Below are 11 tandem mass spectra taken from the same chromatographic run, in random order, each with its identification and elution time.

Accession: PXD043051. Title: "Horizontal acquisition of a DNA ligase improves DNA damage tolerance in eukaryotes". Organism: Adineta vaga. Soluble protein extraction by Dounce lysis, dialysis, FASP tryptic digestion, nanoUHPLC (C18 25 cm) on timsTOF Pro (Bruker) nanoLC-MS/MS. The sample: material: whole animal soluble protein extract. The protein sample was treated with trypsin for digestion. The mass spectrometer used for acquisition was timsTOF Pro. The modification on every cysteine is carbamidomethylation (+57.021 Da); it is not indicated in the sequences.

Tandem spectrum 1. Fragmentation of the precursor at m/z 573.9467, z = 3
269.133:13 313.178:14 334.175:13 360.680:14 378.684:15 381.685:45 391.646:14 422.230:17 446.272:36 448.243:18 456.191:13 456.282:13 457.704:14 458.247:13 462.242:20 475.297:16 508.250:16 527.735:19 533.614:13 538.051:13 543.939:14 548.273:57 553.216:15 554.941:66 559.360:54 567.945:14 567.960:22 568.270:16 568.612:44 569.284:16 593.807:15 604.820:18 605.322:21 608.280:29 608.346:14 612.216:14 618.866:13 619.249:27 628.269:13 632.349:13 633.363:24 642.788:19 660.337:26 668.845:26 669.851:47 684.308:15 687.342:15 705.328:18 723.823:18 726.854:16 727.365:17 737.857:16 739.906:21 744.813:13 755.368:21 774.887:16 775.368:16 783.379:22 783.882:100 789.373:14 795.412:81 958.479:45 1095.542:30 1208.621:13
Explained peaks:
334.175 → int(YGL)
381.685 → b7++
462.242 → y3
548.273 → y8++
554.941 → y13+++
567.945 → parent-H2O+++
568.270 → parent-NH3+++
604.820 → y9++
605.322 → y9++ isotope
632.349 → y5
660.337 → y10-NH3++
668.845 → y10++
705.328 → int(PNDQIH)
783.379 → y12++
795.412 → y6
958.479 → y7
1095.542 → y8
1208.621 → y9
Likeliest peptide: GPNDQIHYYGLWTR [99%]
RT: 52.3 min

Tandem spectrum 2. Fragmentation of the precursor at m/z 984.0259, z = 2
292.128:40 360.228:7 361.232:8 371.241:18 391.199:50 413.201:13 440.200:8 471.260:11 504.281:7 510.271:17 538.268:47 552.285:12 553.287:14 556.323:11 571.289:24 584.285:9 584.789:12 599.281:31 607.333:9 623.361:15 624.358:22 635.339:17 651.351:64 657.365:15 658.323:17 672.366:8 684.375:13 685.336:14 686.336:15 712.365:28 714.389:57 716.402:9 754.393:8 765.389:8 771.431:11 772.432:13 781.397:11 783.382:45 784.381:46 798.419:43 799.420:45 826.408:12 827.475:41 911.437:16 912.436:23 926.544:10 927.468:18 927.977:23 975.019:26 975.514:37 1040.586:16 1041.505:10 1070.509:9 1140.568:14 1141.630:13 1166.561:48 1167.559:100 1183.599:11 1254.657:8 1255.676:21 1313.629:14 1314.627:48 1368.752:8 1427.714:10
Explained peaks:
371.241 → y3
413.201 → b4
556.323 → y5
571.289 → a5
599.281 → b5
657.365 → y6
684.375 → a6
712.365 → b6
714.389 → y7
798.419 → a7
826.408 → b7
827.475 → y8
926.544 → y9
927.468 → b8
975.019 → parent-H2O++
975.514 → parent-NH3++
1040.586 → y10
1041.505 → b9
1140.568 → b10
1141.630 → y11
1255.676 → y12
1368.752 → y13
Likeliest peptide: LPDSWLNTNVLGTGQPVR [99%]
RT: 75.5 min

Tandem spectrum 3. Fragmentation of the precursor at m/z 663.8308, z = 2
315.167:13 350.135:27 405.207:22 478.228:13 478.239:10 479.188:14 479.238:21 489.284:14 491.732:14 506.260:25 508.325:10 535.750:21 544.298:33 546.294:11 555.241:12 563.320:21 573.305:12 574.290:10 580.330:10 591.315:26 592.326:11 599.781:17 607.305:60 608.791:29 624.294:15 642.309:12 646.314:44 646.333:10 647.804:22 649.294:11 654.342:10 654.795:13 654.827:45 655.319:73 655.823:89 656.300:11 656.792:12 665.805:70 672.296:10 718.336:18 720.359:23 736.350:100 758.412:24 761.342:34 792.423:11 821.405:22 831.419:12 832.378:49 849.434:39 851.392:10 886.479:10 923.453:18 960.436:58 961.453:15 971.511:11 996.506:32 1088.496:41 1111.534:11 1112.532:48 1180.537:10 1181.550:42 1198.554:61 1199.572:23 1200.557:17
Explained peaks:
350.135 → int(SDF)
405.207 → y4
478.228 → b4
506.260 → y5
563.320 → a5
573.305 → b5-H2O
574.290 → b5-NH3
591.315 → b5
599.781 → y11++
607.305 → y6
654.827 → parent-H2O++
655.319 → parent-NH3++
655.823 → parent-NH3++ isotope
718.336 → y7-H2O
720.359 → b6
736.350 → y7
821.405 → b7
831.419 → y8-H2O
849.434 → y8
996.506 → y9
1111.534 → y10
1180.537 → b11
1181.550 → y11-NH3
1198.554 → y11
Likeliest peptide: KSDFIETTSGNK [99%]
RT: 12.1 min

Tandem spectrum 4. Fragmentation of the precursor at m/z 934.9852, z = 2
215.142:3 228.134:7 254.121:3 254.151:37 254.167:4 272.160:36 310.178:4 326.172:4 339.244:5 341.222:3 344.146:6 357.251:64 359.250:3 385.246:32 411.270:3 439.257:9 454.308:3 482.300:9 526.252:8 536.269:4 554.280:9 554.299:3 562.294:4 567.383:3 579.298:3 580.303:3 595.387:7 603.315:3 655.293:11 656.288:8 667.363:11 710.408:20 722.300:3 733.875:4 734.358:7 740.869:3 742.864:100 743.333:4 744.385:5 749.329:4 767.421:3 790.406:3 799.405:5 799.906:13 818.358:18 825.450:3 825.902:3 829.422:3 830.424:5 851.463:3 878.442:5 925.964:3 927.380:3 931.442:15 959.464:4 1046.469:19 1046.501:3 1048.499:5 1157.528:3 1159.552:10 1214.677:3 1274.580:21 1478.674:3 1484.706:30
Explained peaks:
215.142 → b2
254.151 → b3-H2O
272.160 → b3
310.178 → y2
326.172 → int(PID)
344.146 → int(DLD)
357.251 → a4
385.246 → b4
439.257 → int(LPID)
482.300 → b5
526.252 → y4
554.280 → int(PIDLD)
595.387 → b6
655.293 → y5
667.363 → int(PIDLDL)
710.408 → b7
734.358 → y12-NH3++
742.864 → y12++
790.406 → y13-H2O++
799.405 → y13++
818.358 → y6
878.442 → y15++
931.442 → y7
1046.469 → y8
1159.552 → y9
1214.677 → b11
1274.580 → y10
1484.706 → y12
Likeliest peptide: ITGLPIDLDLYESEYK [99%]
RT: 84.8 min

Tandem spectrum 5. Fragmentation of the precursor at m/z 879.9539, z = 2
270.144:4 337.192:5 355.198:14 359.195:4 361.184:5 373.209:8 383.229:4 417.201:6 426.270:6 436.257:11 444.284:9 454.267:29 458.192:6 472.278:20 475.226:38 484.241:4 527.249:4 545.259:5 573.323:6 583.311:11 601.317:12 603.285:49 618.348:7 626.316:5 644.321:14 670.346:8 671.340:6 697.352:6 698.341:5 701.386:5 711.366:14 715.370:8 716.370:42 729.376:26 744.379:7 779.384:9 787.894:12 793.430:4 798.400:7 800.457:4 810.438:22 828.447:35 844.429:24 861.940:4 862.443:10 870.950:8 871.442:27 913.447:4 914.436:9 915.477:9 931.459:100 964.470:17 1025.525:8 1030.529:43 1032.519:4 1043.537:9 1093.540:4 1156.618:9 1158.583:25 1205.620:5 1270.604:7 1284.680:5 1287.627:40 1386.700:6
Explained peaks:
355.198 → b4-H2O
359.195 → int(ASTV)
361.184 → y3
373.209 → b4
417.201 → int(STVE)
444.284 → a5
454.267 → b5-H2O
472.278 → b5
475.226 → y4
573.323 → a6
583.311 → b6-H2O
601.317 → b6
603.285 → y5
644.321 → y11++
701.386 → a7
711.366 → b7-H2O
716.370 → y6
729.376 → b7
744.379 → y13++
779.384 → y14-NH3++
787.894 → y14++
800.457 → a8
810.438 → b8-H2O
828.447 → b8
844.429 → y7
870.950 → parent-H2O++
871.442 → parent-NH3++
913.447 → y8-H2O
914.436 → y8-NH3
915.477 → b9
931.459 → y8
1025.525 → b10-H2O
1030.529 → y9
1043.537 → b10
1156.618 → b11
1158.583 → y10
1270.604 → y11-NH3
1284.680 → b12
1287.627 → y11
1386.700 → y12
Likeliest peptide: LASTVEQVSQLQNEGR [99%]
RT: 41.9 min

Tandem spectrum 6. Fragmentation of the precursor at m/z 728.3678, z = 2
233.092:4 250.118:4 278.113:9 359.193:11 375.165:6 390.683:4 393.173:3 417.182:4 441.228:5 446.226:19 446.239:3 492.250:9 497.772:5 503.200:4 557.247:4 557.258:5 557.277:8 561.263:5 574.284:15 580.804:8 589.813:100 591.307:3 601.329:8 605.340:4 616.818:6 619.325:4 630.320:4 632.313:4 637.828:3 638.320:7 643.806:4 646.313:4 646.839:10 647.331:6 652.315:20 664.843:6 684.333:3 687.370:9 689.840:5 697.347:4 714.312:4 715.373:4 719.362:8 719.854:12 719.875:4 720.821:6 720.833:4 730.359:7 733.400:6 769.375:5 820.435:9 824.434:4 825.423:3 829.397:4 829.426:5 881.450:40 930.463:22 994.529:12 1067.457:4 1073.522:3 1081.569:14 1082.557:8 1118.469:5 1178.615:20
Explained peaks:
250.118 → a2
278.113 → b2
359.193 → y3
375.165 → b3
441.228 → y8++
446.226 → y4
497.772 → y9++
557.258 → y5-NH3
557.277 → b5-H2O
574.284 → y5
580.804 → y11-H2O++
589.813 → y11++
605.340 → int(PSLGHL)
632.313 → b6
637.828 → y12-H2O++
638.320 → y12-NH3++
646.313 → b12-H2O++
646.839 → y12++
687.370 → y6
719.362 → parent-H2O++
719.854 → parent-NH3++
769.375 → b7
824.434 → y7
881.450 → y8
994.529 → y9
1081.569 → y10
1178.615 → y11
Likeliest peptide: YNPSLGHLQSPDK [99%]
RT: 26.9 min

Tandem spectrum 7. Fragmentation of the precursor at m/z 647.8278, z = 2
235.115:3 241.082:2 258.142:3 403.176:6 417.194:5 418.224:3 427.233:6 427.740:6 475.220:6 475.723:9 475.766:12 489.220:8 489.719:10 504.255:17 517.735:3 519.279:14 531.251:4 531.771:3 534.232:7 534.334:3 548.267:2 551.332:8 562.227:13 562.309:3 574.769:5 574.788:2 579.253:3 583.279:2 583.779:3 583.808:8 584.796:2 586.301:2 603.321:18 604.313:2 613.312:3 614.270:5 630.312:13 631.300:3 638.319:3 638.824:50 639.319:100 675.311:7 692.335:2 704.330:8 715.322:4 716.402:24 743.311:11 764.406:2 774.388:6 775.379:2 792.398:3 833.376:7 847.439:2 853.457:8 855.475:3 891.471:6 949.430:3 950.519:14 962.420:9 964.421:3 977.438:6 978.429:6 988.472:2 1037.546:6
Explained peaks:
241.082 → b2-NH3
418.224 → y8-H2O++
427.233 → y8++
475.766 → y9++
504.255 → y5
519.279 → y10++
562.227 → b5-NH3
574.788 → y11-H2O++
579.253 → b5
583.808 → y11++
586.301 → y6-NH3
603.321 → y6
638.824 → parent-H2O++
639.319 → parent-NH3++
675.311 → b6-NH3
692.335 → b6
716.402 → y7
774.388 → b7-NH3
853.457 → y8
950.519 → y9
1037.546 → y10
Likeliest peptide: QESPHLVSNGAR [99%]
Probably co-isolated: MRDPNEPHIGK (2+, m/z 647.33): b3 403.176, y5 551.332, b5 614.270, b6 743.311, y8 891.471
RT: 9.4 min

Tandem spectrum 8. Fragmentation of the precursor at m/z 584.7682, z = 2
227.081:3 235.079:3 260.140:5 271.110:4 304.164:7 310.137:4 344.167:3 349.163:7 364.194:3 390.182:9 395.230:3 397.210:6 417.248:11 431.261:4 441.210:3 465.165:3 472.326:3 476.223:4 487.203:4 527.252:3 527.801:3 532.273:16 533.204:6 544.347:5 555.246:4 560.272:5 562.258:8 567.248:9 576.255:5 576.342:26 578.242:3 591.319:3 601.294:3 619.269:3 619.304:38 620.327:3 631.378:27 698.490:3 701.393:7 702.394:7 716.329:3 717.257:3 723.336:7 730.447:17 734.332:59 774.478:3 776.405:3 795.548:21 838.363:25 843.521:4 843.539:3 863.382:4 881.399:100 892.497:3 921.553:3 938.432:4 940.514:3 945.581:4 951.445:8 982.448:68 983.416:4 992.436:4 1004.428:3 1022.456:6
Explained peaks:
260.140 → a2
304.164 → y2
417.248 → y3
465.165 → int(FDSD)
532.273 → y4
576.255 → parent-NH3++
601.294 → y5-H2O
619.304 → y5
716.329 → y6-H2O
734.332 → y6
863.382 → y7-H2O
881.399 → y7
982.448 → y8
Likeliest peptide: WTFDSDIER [99%]
RT: 49.9 min

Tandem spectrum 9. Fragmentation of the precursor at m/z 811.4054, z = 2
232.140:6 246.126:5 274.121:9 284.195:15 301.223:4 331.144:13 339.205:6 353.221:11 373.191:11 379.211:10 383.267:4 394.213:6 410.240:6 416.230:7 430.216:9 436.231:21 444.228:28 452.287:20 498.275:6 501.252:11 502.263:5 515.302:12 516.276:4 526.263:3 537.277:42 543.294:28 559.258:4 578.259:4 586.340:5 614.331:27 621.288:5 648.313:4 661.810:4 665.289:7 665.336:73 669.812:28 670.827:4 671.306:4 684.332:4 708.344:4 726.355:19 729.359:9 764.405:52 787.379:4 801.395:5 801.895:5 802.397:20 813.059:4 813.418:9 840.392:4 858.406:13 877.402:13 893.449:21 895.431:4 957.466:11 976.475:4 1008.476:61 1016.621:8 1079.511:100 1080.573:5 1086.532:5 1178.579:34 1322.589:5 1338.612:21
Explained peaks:
232.140 → y2
246.126 → int(LC-CO)
274.121 → int(LC)
284.195 → b3
331.144 → int(CVA)
373.191 → int(LCV)
379.211 → y3
416.230 → a4
436.231 → y4
444.228 → b4
515.302 → a5
537.277 → y5
543.294 → b5
586.340 → a6
614.331 → b6
648.313 → y6-NH3
665.336 → y6
669.812 → y12++
726.355 → y13++
729.359 → b7
764.405 → y7
802.397 → parent-H2O++
840.392 → b8-H2O
858.406 → b8
893.449 → y8
957.466 → b9
1008.476 → y9
1079.511 → y10
1178.579 → y11
1338.612 → y12
Likeliest peptide: GILCVADEVQTGFGR [99%]
RT: 68.8 min

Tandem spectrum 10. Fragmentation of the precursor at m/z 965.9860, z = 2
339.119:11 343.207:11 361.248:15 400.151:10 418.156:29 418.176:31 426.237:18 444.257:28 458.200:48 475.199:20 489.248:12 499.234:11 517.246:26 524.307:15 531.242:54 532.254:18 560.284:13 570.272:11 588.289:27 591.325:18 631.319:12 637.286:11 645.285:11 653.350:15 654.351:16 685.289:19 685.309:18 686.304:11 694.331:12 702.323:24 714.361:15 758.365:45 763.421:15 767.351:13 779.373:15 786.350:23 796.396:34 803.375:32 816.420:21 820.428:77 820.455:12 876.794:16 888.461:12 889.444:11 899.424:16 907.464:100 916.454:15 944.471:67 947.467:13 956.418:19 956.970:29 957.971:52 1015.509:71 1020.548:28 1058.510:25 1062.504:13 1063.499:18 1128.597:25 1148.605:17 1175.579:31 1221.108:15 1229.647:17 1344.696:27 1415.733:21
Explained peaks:
361.248 → y3
418.176 → b4
489.248 → a5
499.234 → b5-H2O
517.246 → b5
524.307 → y4
560.284 → a6
570.272 → b6-H2O
588.289 → b6
653.350 → y5
685.289 → b7-NH3
702.323 → b7
786.350 → b8-NH3
803.375 → b8
816.420 → y6
888.461 → a9
899.424 → b9-NH3
916.454 → b9
944.471 → y8
956.970 → parent-H2O++
1015.509 → y9
1128.597 → y10
1229.647 → y11
Likeliest peptide: IGSCVANTLAGAYEYLTK [99%]
Probably co-isolated: NQNTPQLCPYGLYAEQLSGTAFTAPR (3+, m/z 966.47): y3 343.207, y4 444.257, b4 458.200, y5 591.325, b7 796.396, y8 820.428, y9 907.464, y10 1020.548, y11 1148.605
RT: 79.9 min

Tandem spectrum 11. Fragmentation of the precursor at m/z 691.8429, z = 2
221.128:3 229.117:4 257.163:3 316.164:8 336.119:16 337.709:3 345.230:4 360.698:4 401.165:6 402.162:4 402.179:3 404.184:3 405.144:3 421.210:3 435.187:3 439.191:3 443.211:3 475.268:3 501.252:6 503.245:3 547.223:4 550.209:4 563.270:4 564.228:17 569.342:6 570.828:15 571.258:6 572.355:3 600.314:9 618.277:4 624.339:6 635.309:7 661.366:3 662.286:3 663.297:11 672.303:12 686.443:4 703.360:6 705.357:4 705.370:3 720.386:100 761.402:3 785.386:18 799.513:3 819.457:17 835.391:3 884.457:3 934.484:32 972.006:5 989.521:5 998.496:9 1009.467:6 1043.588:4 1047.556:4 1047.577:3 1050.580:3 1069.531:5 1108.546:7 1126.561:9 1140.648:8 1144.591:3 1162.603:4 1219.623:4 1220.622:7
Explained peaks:
229.117 → int(DL)
257.163 → y2-NH3
336.119 → b3
345.230 → y3
360.698 → y6++
401.165 → int(GDLD)
475.268 → y4-NH3
564.228 → b5
635.309 → a6
663.297 → b6
703.360 → y6-NH3
720.386 → y6
819.457 → y7
934.484 → y8
1047.556 → y9
1144.591 → y10-H2O
1162.603 → y10
1219.623 → y11
Likeliest peptide: YGDLDVPMFAVR [99%]
RT: 74.1 min